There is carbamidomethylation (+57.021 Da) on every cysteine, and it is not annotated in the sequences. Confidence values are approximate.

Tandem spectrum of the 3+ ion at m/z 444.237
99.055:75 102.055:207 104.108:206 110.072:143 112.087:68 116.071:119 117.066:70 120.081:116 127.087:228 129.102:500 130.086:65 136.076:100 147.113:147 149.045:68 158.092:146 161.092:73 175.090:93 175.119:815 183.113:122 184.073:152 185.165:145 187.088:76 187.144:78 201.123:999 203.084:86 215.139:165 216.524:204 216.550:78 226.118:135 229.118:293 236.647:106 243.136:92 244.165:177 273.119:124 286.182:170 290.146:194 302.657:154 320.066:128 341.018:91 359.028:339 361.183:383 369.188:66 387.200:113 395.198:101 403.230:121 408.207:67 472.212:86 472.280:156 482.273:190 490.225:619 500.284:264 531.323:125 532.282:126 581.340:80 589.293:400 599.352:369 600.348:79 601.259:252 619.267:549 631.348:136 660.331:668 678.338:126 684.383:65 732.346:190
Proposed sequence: GSNKLVLEEADR, 99%
Mods: none | Share of listed intensity explained: 38% | Bonds covered: 8 of 11 | Observed mass: 1329.689 Da
Fragment ions: 102.055 -> imm. E, 112.087 -> imm. R-NH3, 117.066 -> a2, 158.092 -> y1-NH3, 175.119 -> y1, 273.119 -> y2-NH3, 290.146 -> y2, 361.183 -> y3, 369.188 -> b4-H2O, 387.200 -> b4, 472.212 -> y4-H2O, 482.273 -> b5-H2O, 490.225 -> y4, 500.284 -> b5, 581.340 -> b6-H2O, 599.352 -> b6, 601.259 -> y5-H2O, 619.267 -> y5, 732.346 -> y6

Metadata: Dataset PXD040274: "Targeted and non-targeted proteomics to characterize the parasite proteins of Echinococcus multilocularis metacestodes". The biological material was derived from Echinococcus multilocularis. Sample conditions: material: metacestode vesicle tissue; method: nanoLC C18, Q Exactive, data-dependent label-free. The digest was prepared with trypsin. Fragmentation mode: HCD.